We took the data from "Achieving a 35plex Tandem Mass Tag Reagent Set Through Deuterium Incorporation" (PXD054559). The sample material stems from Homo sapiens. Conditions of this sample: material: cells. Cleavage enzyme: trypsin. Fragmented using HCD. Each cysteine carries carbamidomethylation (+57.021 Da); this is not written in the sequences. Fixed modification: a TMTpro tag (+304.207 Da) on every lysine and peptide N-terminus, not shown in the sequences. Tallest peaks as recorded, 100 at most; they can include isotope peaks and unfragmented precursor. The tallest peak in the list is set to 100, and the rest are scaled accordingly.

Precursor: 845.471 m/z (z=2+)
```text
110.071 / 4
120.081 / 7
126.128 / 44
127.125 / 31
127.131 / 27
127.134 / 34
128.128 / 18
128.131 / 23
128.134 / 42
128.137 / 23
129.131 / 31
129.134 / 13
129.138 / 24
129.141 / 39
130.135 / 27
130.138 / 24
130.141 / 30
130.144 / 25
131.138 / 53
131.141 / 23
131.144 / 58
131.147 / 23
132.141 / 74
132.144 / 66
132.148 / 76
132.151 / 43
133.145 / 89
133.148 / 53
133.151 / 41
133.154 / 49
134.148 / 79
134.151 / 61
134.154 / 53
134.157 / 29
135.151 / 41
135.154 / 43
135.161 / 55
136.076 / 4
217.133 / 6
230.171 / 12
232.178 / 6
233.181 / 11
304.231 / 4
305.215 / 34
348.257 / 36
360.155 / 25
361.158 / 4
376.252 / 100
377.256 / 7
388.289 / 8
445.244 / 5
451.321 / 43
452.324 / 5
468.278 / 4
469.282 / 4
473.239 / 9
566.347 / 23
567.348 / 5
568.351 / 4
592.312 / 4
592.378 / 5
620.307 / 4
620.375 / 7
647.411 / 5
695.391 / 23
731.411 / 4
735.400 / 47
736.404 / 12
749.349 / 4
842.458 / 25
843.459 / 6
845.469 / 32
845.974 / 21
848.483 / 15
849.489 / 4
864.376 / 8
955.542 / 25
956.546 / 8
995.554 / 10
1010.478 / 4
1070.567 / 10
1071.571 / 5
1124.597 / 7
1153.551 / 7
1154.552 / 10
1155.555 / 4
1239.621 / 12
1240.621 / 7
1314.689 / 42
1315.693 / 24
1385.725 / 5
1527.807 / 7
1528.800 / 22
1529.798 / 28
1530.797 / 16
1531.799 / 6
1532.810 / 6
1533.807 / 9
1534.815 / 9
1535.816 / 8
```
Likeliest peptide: APFDLFEN[Deamidated]K (almost certain)
Mods: deamidation on N8; Order not shown by the fragments: P2-F3
Annotated peaks:
* 451.321 = y1
* 566.347 = y2
* 695.391 = y3
* 842.458 = y4
* 955.542 = y5
* 1070.567 = y6
* 1314.689 = y8
* 376.252 = b1
* 620.375 = b3
* 735.400 = b4
* 848.483 = b5
* 995.554 = b6
* 1124.597 = b7
* 1239.621 = b8
* 348.257 = a1
* 592.378 = a3
* 845.469 = precursor++
* 360.155 = int(PFD)
* 473.239 = int(PFDL)
* 620.307 = int(PFDLF)
* 749.349 = int(PFDLFE)
* 120.081 = Imm-F
* 305.215 = cleaved tag
* 126.128 = reporter ion
* 127.125 = reporter ion
* 127.131 = reporter ion
* 127.134 = reporter ion
* 128.128 = reporter ion
* 128.131 = reporter ion
* 128.134 = reporter ion
* 128.137 = reporter ion
* 129.131 = reporter ion
* 129.134 = reporter ion
* 129.138 = reporter ion
* 129.141 = reporter ion
* 130.135 = reporter ion
* 130.138 = reporter ion
* 130.141 = reporter ion
* 130.144 = reporter ion
* 131.138 = reporter ion
* 131.141 = reporter ion
* 131.144 = reporter ion
* 131.147 = reporter ion
* 132.141 = reporter ion
* 132.144 = reporter ion
* 132.148 = reporter ion
* 132.151 = reporter ion
* 133.145 = reporter ion
* 133.148 = reporter ion
* 133.151 = reporter ion
* 133.154 = reporter ion
* 134.148 = reporter ion
* 134.151 = reporter ion
* 134.154 = reporter ion
* 134.157 = reporter ion
* 135.151 = reporter ion
* 135.154 = reporter ion
* 135.161 = reporter ion
* 361.158 = int(PFD) isotope
* 377.256 = b1 isotope
* 452.324 = y1 isotope
* 567.348 = y2 isotope
* 568.351 = y2 2nd isotope
* 736.404 = b4 isotope
* 843.459 = y4 isotope
* 845.974 = precursor++ isotope
* 849.489 = b5 isotope
* 956.546 = y5 isotope
* 1071.571 = y6 isotope
* 1240.621 = b8 isotope
* 1315.693 = y8 isotope